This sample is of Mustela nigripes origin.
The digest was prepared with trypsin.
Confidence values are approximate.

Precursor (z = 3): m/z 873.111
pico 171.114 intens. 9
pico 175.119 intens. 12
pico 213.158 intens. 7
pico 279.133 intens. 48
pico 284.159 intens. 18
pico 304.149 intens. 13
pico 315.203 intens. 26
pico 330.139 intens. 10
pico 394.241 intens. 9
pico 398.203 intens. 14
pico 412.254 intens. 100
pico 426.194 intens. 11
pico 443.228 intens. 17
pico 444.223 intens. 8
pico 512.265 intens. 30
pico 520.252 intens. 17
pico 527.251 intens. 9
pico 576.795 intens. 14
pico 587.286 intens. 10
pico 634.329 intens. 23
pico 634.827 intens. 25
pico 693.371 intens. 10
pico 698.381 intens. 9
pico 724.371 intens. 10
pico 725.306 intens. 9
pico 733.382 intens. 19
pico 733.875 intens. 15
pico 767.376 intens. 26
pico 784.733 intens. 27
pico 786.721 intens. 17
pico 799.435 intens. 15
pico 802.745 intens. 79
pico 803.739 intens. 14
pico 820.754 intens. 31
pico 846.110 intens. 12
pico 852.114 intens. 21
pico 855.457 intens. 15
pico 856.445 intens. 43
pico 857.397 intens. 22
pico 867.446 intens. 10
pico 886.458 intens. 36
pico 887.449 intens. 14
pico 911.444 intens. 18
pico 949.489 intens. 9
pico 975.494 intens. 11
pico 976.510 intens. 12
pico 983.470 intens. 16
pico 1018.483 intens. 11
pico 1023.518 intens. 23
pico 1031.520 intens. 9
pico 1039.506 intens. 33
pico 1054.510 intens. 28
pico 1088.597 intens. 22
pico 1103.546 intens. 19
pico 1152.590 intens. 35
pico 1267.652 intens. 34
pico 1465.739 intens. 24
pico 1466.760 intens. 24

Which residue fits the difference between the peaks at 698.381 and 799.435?
Measured gap 101.054 versus residue mass 101.048: a match to threonine (T).

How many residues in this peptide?
25 residues long.

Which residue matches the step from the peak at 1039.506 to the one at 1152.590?
Gap of 113.084 observed, consistent with residue mass 113.084 for leucine or isoleucine (L/I).

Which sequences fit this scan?
IGSNALHM[+15.9949]AQLPTPFHSTSQAPPAK, very strong

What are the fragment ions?
171.11 b2
315.20 y3
330.14 GSNA internal
412.25 y4
426.19 b5-17
443.23 b5
512.27 y10^2
520.25 b10^2
576.80 b11^2
634.33 y12^2
634.83 y12^2 13C
693.37 b7
698.38 y7
724.37 b14^2
733.38 y14^2
799.44 y8
867.45 prec-17^3
886.46 y9
911.44 b9
1023.52 y10
1031.52 y19^2
1039.51 b10
1088.60 b11-64
1103.55 b21^2
1152.59 b11
1267.65 y12
1465.74 y14

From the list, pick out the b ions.
b2, b5, b7, b9, b10, b11, b14 and b21.

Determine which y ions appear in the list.
y3, y4, y7, y8, y9, y10, y12, y14 and y19.

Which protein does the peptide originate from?
Acrosin (ACR, M3XRX2, Mustela putorius), residues 290 to 314; number of other genes with the same peptide: 1.

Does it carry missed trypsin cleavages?
No, none.